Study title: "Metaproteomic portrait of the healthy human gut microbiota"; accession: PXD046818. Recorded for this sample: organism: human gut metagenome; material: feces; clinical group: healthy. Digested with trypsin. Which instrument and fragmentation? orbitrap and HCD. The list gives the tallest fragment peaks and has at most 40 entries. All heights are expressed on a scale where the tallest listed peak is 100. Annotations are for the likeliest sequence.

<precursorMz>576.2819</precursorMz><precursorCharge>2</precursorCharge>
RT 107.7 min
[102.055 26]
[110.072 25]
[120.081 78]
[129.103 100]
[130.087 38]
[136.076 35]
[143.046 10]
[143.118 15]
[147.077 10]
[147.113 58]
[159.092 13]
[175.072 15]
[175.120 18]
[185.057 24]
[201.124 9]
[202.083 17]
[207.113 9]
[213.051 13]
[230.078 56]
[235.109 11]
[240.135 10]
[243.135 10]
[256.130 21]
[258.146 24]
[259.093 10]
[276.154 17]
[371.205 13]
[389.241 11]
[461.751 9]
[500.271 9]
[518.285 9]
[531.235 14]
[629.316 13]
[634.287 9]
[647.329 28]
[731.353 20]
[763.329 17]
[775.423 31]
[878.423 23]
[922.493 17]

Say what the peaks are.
[(147.113, "y1 +K"), (276.154, "y2 +E"), (389.241, "y3 +L"), (518.285, "y4 +E"), (647.329, "y5 +E"), (775.423, "y6 +K"), (922.493, "y7 +F"), (461.751, "y7^2"), (230.078, "b2 +DN"), (634.287, "b5 +FKE"), (763.329, "b6 +E"), (129.103, "y1-18"), (130.087, "y1-17"), (258.146, "y2-18"), (500.271, "y4-18"), (629.316, "y5-18"), (213.051, "b2-17"), (202.083, "a2"), (243.135, "internal EL"), (259.093, "internal EE"), (102.055, "immonium E"), (120.081, "immonium F")]

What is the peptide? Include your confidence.
1. DNFKEELEK: near certain, 99%